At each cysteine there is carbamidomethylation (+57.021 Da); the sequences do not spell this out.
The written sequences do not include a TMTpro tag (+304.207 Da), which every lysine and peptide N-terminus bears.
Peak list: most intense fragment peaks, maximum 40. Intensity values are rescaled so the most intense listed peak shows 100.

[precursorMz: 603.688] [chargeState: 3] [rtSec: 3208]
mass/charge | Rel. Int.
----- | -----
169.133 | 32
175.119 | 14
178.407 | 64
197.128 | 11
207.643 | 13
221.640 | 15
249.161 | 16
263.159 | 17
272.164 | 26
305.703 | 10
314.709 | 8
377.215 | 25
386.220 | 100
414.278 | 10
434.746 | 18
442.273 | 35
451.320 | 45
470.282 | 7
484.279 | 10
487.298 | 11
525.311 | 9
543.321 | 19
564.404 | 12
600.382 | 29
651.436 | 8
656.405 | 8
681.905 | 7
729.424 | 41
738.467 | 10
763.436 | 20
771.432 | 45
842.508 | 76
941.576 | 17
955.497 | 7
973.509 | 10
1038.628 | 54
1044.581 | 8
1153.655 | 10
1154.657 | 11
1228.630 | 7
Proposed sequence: HTLDPVLELQLAR
Estimated probability: 99%
Mods: only the fixed ones; Chemical formula: C75[13C]7H138N20[15N]2O23; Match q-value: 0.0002; Organism: Homo sapiens; Stretches of unproven order: Q10-A12
Ion assignments: b4^2 = 386.220, y7 = 842.508, y9 = 1038.628, b4 = 771.432, y6 = 729.424, b1 = 442.273, internal PV-CO = 169.133, y5 = 600.382, b2^2 = 272.164, b4-H2O^2 = 377.215, b2 = 543.321, b5^2 = 434.746, y8 = 941.576, b2-H2O^2 = 263.159, b1^2 = 221.640, y1 = 175.119, y10 iso1 = 1154.657, internal PV = 197.128, y4 = 487.298, a1 = 414.278, y10 = 1153.655, b6^2 = 484.279, b2-H2O = 525.311, b3 = 656.405

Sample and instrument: Sample species: Homo sapiens. Peptides were produced with trypsin as the protease. The instrument was Orbitrap Fusion Lumos, and the fragmentation method was HCD.